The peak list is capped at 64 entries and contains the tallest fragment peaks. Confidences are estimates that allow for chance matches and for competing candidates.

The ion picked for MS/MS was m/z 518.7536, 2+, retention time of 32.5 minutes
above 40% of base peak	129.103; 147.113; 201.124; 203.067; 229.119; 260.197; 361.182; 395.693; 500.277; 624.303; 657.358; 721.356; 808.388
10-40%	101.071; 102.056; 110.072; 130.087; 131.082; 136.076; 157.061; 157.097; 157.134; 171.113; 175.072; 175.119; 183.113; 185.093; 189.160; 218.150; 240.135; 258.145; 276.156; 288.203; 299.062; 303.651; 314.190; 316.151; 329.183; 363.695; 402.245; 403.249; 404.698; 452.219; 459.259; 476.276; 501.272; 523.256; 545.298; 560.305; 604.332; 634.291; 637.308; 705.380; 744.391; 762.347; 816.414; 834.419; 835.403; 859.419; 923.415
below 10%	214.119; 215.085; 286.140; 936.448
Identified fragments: y1 at 147.11, y2 at 218.15, y4 at 452.22, y5 at 523.26, y6 at 624.30, y7 at 721.36, y7++ at 361.18, y8 at 808.39, y8++ at 404.70, y9 at 923.42, b2 at 229.12, b3 at 316.15, y1-H2O at 129.10, y1-NH3 at 130.09, y5-CH4SO at 459.26, y6-CH4SO at 560.31, y6-H2O++ at 303.65, y7-CH4SO at 657.36, y7-CH4SO++ at 329.18, y8-CH4SO at 744.39, y8-H2O++ at 395.69, y9-CH4SO at 859.42, a2 at 201.12, internal SP-CO at 157.10, internal DS-CO at 175.07, internal SP at 185.09, internal DS at 203.07, internal SPT at 286.14
Possible peptides:
* LDSPTASM(ox)AK (prob. 0.99)
Mods: oxidation on M8 | Chemical formula: C42H73N11O17S | Monoisotopic mass: 1035.4907 Da | Mass error: +1.9 ppm | Matched intensity: 59% | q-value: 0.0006 | Order not shown by the fragments: S7-M8

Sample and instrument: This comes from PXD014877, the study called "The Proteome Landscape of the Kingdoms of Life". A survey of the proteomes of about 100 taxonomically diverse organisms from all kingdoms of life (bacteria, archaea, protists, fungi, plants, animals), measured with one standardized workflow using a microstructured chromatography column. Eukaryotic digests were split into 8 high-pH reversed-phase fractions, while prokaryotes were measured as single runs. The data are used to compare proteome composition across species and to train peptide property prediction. Experimental condition: organism: Gallus gallus; fraction: high-pH fraction 7. Proteins were digested with trypsin. Precursors were fragmented using HCD; instrument: Q Exactive.